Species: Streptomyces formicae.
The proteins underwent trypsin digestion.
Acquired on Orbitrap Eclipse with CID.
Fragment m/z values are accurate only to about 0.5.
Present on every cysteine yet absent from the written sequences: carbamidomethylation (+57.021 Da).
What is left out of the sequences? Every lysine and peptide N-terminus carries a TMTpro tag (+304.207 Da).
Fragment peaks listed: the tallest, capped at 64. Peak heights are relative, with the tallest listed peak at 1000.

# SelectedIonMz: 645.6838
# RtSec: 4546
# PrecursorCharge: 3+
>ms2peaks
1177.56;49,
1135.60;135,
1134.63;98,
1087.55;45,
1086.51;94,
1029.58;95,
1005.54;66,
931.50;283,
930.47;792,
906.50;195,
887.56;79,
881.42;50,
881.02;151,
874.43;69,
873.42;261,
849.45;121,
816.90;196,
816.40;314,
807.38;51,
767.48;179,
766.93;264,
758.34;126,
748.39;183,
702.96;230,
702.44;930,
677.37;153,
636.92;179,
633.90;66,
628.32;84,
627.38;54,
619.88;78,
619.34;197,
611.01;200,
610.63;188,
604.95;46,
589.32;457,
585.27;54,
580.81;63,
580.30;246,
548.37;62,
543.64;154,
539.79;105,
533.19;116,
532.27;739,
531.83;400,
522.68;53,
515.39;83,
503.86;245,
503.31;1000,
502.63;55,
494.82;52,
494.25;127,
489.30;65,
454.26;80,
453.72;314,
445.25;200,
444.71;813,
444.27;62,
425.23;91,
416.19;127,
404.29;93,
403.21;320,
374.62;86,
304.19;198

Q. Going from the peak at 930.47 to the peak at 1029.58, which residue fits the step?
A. The difference is 99.11, which corresponds to valine (V), residue mass 99.07.

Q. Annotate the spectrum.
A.
* 503.31 = b8²⁺
* 702.44 = b12²⁺
* 930.47 = y8
* 532.27 = y4
* 589.32 = b10²⁺
* 531.83 = b9²⁺
* 403.21 = y3
* 816.40 = b14²⁺
* 453.72 = b7²⁺
* 931.50 = y8+i
* 766.93 = b13²⁺
* 873.42 = y7
* 580.30 = b10-H2O²⁺
* 304.19 = y2
* 906.50 = b7
* 748.39 = b5
* 636.92 = b11-H2O²⁺
* 543.64 = y10²⁺
* 677.37 = b4
* 881.02 = b15²⁺
* 494.25 = b8-H2O²⁺
* 758.34 = y6
* 849.45 = b6
* 533.19 = y4+i
* 1029.58 = y9
* 1086.51 = y10
* 404.29 = y3+i
* 628.32 = y5-NH3
* 515.39 = y9²⁺
* 874.43 = y7+i
* 1005.54 = b8
* 548.37 = b3
* 585.27 = y11-H2O²⁺
* 627.38 = y5-H2O
* 522.68 = b9-H2O²⁺
* 807.38 = b14-H2O²⁺
* 1177.56 = b10
* 1087.55 = y10+i

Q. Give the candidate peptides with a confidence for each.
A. ATAEATGVGDLLEVER
How sure: almost certain